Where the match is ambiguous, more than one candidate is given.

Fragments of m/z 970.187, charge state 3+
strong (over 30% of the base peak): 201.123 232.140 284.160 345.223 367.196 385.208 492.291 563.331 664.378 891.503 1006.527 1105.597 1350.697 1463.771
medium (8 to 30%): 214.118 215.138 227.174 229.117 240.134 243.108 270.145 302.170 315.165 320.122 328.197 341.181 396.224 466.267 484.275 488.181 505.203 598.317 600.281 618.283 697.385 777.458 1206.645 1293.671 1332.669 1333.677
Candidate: SLTTVGGVIGQGFDILGSTVDNLTAFLGR
Assignment confidence: 0.99
Share of listed intensity explained: 84% | Observed mass: 2907.539 Da | Peptide ends: one end was not made by the enzyme | Order taken from the database: S1-L2, T4-D14, G28-R29
Annotation: 201.123 -> b2+, 214.118 -> int. VGG, 215.138 -> int. LT, 227.174 -> int. IL, 229.117 -> int. DI, 232.140 -> y2+, 243.108 -> int. GQG, 284.160 -> b3-H2O+, 302.170 -> b3+, 315.165 -> int. TVGG, 320.122 -> int. GFD, 328.197 -> y3-NH3+, 345.223 -> y3+, 385.208 -> b4-H2O+, 484.275 -> b5-H2O+, 492.291 -> y4+, 563.331 -> y5+, 598.317 -> b7-H2O+, 664.378 -> y6+, 697.385 -> b8-H2O+, 777.458 -> y7+, 891.503 -> y8+, 1006.527 -> y9+, 1105.597 -> y10+, 1206.645 -> y11+, 1293.671 -> y12+, 1332.669 -> b14+, 1333.677 -> y13-NH3+, 1350.697 -> y13+, 1463.771 -> y14+

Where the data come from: Protein digestion was performed with trypsin. The method of fragmentation was HCD.